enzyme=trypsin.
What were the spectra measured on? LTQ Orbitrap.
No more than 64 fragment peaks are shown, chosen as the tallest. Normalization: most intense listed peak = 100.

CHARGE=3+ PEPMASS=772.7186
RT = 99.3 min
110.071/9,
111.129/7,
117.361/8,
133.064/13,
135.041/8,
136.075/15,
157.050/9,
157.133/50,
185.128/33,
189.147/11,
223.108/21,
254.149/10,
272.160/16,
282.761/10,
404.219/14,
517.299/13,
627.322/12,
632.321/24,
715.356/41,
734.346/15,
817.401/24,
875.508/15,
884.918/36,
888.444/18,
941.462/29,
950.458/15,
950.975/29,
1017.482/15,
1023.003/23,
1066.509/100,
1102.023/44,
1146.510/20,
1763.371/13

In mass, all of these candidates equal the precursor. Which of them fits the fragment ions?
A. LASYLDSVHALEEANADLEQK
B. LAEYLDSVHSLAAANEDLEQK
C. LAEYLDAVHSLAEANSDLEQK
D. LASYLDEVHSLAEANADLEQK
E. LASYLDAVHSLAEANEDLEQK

A; LASYLDSVHALEEANADLEQK.

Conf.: secure
Explained peaks: {"110.071": "imm(H)", "136.075": "imm(Y)", "157.133": "a2", "185.128": "b2", "254.149": "b3-H2O", "272.160": "b3", "404.219": "y3", "517.299": "y4", "632.321": "y5", "734.346": "y13++", "817.401": "y7", "884.918": "y16++", "888.444": "y8", "941.462": "y17++", "1017.482": "y9", "1023.003": "y18++", "1066.509": "y19++", "1102.023": "y20++", "1146.510": "y10"}